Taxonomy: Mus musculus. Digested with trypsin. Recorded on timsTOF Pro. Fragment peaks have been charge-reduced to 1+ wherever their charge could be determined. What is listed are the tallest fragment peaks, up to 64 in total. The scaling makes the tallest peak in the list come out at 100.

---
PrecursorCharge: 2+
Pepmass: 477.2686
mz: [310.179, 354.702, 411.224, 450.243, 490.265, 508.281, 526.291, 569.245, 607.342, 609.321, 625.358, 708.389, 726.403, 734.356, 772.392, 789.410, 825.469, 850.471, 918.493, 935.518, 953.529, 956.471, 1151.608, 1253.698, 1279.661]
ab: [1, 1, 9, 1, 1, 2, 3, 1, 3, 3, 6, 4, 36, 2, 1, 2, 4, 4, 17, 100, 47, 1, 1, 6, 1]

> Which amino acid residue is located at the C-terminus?
K, that is, lysine.

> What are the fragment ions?
310.179 y2 +YK
411.224 y3 +T
625.358 y4 +K[hydroxyisobutyryl]
726.403 y5 +T
825.469 y6 +V
607.342 y4-H2O
708.389 y5-H2O
354.702 y5-H2O++
526.291 b4-NH3
789.410 b6-H2O
953.529 precursor

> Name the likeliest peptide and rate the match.
QVTK[hydroxyisobutyryl]TYK
Chance of being right: 90%